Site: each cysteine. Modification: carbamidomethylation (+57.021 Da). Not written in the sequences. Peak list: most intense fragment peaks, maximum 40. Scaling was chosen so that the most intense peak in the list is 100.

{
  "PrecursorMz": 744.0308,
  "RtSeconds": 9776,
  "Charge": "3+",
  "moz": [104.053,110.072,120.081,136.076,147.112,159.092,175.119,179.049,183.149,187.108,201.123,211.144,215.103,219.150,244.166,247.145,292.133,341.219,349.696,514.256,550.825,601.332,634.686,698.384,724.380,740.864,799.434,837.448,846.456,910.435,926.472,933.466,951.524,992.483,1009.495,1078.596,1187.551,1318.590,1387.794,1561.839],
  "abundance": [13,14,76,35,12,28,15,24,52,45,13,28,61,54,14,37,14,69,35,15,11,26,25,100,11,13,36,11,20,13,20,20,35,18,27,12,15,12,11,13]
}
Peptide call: VFAFDAVHEGNMLTPPELSR, probability 0.90
PTMs: none
Calculated mass: 2229.0888 Da
Explained intensity: 43%
Bonds covered: 8 of 19
Protein: Peroxisomal carnitine O-octanoyltransferase (CROT, A0A8V0XIT5)
Position in protein: 200-219
Order not shown by the fragments: V1-F2, A3-V7, H8-N11, P16-S19
Fragment annotation:
175.12  y1 +R
601.33  y5
698.38  y6 +P
349.70  y6^2
799.43  y7 +T
740.86  y13^2
992.48  y18^2
247.15  b2 +VF
1187.55  b11
1318.59  b12 +M
219.15  a2
201.12  int. LS
104.05  imm M
110.07  imm H
120.08  imm F

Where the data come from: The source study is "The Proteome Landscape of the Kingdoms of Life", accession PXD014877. Conditions of this sample: organism: Gallus gallus; fraction: high-pH fraction 7. Digestion enzyme: trypsin. The instrument was Q Exactive, and the fragmentation method was HCD.